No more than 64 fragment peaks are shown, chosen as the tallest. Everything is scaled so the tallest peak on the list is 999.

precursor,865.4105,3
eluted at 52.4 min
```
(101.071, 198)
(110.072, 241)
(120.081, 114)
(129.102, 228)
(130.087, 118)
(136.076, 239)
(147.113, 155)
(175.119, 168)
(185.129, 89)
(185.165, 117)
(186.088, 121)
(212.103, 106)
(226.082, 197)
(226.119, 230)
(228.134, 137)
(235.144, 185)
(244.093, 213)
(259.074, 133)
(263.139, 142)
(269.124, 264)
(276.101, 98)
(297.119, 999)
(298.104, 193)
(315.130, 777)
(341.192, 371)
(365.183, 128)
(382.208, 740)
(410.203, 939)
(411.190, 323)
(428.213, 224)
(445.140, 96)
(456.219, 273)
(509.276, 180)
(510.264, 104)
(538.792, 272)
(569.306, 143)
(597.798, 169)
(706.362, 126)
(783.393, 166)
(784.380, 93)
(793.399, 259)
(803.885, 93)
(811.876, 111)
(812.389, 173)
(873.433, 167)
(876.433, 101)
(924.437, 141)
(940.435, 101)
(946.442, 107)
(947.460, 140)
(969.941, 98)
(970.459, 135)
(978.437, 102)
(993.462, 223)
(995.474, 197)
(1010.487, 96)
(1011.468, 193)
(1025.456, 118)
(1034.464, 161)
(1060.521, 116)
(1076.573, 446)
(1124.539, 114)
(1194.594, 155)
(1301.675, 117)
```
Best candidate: ENALVQM[Oxidation]ADGNQAQLAMSHLN[Deamidated]GHK
Match probability: 55%
Also possible: ENALVQMADGNQAQLAM[Oxidation]SHLN[Deamidated]GHK 40%
The peaks do not settle the modification site.
Taxon: Homo sapiens
Marked peaks (first sequence): 101.071 is Imm-Q | 110.072 is Imm-H | 129.102 is y1-H2O | 130.087 is y1-NH3 | 147.113 is y1 | 185.129 is int AL | 186.088 is int NA | 226.082 is b2-H2O | 228.134 is int VQ | 244.093 is b2 | 276.101 is int QM[Oxidation] | 297.119 is b3-H2O | 298.104 is b3-NH3 | 315.130 is b3 | 341.192 is y3 | 410.203 is b4-H2O | 411.190 is b4-NH3 | 428.213 is b4 | 456.219 is y4 | 509.276 is b5-H2O | 569.306 is y5 | 706.362 is y6 | 784.380 is y22^3+ | 793.399 is y7 | 803.885 is y15^2+ | 924.437 is y8 | 978.437 is y9-NH3 | 995.474 is y9 | 1025.456 is y19-H2O^2+ | 1034.464 is y19^2+

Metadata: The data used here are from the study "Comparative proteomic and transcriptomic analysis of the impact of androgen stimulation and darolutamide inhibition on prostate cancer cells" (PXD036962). Derived from Homo sapiens. The sample: strain: VCaP; material: prostate cancer cell line. Protease used: trypsin. Measured on Q Exactive Plus (HCD).